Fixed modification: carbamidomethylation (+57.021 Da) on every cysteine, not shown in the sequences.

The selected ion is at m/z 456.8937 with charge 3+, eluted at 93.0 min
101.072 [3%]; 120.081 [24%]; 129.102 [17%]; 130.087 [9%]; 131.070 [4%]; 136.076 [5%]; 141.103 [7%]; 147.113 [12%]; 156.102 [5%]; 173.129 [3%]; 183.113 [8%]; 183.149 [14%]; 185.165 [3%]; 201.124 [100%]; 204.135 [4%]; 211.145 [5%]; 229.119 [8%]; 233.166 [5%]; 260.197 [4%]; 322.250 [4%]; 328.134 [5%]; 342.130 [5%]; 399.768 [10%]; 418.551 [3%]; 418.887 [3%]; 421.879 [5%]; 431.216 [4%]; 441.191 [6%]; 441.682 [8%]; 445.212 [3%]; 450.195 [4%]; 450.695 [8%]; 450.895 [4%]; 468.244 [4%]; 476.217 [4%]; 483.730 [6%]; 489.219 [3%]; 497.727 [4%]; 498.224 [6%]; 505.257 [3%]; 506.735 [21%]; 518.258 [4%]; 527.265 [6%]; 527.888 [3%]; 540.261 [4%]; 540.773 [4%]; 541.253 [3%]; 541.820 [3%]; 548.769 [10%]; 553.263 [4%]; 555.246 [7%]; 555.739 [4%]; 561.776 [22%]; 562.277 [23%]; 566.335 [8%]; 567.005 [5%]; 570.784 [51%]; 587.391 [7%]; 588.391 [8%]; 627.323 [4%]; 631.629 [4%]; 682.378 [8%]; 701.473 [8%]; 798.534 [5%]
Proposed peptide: not identified

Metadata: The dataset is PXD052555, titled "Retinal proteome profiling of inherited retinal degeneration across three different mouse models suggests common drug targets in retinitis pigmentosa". The sample derives from Mus musculus. Sample conditions: material: retina; genotype: wild type; health: healthy; time: postnatal day 38; setting: dark rearing to postnatal day 28, then cyclic light rearing for 9 days; sex: female. Proteins were cut into peptides with trypsin. For these measurements the instrument was Q Exactive and fragmentation was done by HCD.